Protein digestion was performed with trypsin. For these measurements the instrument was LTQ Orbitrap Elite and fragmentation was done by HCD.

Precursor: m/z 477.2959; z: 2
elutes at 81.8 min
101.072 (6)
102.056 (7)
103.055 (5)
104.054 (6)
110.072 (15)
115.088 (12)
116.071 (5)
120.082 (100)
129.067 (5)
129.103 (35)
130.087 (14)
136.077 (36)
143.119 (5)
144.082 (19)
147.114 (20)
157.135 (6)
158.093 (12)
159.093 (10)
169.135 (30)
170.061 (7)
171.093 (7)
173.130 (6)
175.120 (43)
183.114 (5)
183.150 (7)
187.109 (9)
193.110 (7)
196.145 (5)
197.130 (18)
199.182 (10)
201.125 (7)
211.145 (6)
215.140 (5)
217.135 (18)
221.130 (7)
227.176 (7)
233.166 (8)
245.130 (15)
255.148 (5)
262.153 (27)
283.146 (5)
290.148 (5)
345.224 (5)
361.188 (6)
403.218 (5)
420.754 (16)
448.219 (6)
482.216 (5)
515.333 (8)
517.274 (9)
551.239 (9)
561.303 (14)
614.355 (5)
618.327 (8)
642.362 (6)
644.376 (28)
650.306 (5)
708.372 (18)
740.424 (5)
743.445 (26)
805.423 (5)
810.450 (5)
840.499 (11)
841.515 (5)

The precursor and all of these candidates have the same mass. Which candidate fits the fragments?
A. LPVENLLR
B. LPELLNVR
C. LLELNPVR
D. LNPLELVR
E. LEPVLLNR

Answer: A
b and y ions matched to peaks: 7 for A, 5 for B, 4 for C, 3 for D and 4 for E.

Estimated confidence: 99%
Labelled peaks: y1 +R 175.120, y4 +NLL 515.333, y5 +E 644.376, y6 +V 743.445, y7 +P 840.499, y7++ 420.754, b2 +LP 211.145, y1-NH3 158.093, a2 183.150, imm E 102.056